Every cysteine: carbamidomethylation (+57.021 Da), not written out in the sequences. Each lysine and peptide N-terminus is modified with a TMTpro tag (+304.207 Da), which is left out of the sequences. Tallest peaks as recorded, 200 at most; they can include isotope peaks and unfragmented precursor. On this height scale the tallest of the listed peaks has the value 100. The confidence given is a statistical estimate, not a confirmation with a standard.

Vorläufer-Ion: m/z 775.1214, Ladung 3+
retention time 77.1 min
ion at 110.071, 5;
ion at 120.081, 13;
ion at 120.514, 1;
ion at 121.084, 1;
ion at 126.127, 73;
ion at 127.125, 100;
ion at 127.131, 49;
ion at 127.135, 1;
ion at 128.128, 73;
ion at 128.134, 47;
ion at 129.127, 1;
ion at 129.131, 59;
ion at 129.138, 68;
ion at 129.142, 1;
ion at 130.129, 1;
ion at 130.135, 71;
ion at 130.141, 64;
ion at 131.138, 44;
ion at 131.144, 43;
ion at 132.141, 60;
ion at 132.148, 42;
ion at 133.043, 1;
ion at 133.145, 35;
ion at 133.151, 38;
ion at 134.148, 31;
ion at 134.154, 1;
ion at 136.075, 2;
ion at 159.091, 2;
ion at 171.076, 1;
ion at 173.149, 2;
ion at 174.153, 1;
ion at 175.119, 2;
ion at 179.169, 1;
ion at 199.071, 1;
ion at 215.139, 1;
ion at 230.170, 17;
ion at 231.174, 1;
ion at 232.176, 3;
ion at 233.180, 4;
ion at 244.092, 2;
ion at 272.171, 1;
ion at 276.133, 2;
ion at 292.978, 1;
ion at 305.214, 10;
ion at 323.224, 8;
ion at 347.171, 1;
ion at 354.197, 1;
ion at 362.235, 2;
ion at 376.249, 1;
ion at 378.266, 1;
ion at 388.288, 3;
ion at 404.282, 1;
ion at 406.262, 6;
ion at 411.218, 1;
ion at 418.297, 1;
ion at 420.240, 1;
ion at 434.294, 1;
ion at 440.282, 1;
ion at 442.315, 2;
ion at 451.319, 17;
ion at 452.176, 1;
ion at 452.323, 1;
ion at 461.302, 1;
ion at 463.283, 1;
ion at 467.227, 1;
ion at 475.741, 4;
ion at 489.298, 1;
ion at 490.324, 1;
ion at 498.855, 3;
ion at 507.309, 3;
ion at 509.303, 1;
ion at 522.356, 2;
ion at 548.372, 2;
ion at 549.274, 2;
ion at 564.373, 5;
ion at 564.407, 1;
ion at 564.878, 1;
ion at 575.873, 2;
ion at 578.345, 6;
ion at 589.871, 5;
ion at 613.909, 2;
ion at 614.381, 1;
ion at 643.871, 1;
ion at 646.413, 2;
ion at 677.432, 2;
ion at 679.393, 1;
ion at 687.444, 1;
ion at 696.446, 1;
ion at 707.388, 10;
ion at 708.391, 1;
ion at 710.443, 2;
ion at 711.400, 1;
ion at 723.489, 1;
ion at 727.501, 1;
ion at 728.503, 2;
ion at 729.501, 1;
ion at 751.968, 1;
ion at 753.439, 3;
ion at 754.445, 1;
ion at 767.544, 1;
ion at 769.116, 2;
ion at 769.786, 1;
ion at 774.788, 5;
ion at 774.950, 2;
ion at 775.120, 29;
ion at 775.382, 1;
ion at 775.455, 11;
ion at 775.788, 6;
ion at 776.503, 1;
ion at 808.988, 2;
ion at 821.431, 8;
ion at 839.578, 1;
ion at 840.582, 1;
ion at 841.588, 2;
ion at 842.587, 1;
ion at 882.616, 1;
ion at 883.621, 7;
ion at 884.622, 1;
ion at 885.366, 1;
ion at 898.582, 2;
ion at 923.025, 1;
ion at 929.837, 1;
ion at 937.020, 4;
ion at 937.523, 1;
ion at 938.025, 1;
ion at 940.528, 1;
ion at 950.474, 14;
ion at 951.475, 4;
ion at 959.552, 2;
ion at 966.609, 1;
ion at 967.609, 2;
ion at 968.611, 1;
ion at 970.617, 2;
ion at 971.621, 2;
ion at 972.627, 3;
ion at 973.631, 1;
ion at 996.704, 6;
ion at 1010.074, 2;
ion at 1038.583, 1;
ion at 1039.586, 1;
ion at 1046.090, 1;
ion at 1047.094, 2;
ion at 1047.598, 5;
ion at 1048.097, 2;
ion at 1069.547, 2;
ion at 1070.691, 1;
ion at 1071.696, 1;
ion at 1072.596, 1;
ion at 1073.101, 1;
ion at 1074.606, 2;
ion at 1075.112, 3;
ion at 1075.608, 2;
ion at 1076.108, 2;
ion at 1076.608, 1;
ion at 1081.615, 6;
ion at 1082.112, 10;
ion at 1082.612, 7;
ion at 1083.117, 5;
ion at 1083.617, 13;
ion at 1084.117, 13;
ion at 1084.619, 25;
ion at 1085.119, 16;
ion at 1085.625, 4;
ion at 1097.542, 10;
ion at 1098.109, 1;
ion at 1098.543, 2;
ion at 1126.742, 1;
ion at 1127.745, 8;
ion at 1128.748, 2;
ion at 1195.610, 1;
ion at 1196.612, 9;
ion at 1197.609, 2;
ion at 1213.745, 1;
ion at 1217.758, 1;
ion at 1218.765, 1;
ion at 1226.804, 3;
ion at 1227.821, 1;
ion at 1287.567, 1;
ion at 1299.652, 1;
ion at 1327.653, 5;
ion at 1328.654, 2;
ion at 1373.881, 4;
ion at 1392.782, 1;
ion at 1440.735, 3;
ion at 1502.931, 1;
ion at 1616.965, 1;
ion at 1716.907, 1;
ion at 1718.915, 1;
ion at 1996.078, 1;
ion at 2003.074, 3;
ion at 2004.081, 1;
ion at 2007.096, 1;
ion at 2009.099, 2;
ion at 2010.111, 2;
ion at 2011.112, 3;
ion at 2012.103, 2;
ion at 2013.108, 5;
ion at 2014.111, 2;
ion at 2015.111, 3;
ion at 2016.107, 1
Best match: TTAENEFVMLKK
Assignment confidence: very high, 99%
Also possible: -
Modified residues: only the fixed ones; Formula: C86[13C]21H178N18[15N]6O29S; Share of listed intensity explained: 79%; Bond coverage: 11 of 11; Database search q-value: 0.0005; Source protein: Keratin, type II cytoskeletal 5 (KRT5, P13647); Position in protein: 266-277; Precursor neutral mass: 2322.342 Da; Order taken from the database: none
Ion assignments:
120.081  immonium F
121.084  immonium F 13C
126.127  reporter ion
127.125  reporter ion
127.131  reporter ion
127.135  reporter ion
128.128  reporter ion
128.134  reporter ion
129.127  reporter ion
129.131  reporter ion
129.138  reporter ion
129.142  reporter ion
130.129  reporter ion
130.135  reporter ion
130.141  reporter ion
131.138  reporter ion
131.144  reporter ion
132.141  reporter ion
132.148  reporter ion
133.145  reporter ion
133.151  reporter ion
134.148  reporter ion
134.154  reporter ion
244.092  int(EN)
305.214  tag ion
378.266  a1
406.262  b1
434.294  y1-NH3
442.315  y2++
451.319  y1
452.323  y1 13C
489.298  b2-H2O
498.855  y3++
507.309  b2
564.373  y4++
564.878  y4++ 13C
578.345  b3
613.909  y5++
677.432  int(MLK)
679.393  a4
687.444  y6++
707.388  b4
708.391  b4 13C
751.968  y7++
769.116  precursor-H2O+++
775.120  precursor+++
775.455  precursor+++ 13C
775.788  precursor+++ 13C2
776.503  int(VMLK)
808.988  y8++
821.431  b5
883.621  y2
884.622  y2 13C
937.020  b11++
937.523  b11++ 13C
938.025  b11++ 13C2
950.474  b6
951.475  b6 13C
959.552  y11++
996.704  y3
1069.547  a7
1097.542  b7
1098.543  b7 13C
1127.745  y4
1128.748  y4 13C
1196.612  b8
1197.609  b8 13C
1226.804  y5
1299.652  a9
1327.653  b9
1328.654  b9 13C
1373.881  y6
1440.735  b10
1502.931  y7
1616.965  y8

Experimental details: Source species: Homo sapiens. Proteolytic enzyme: trypsin. Fragmentation: HCD; instrument: Orbitrap Exploris 480.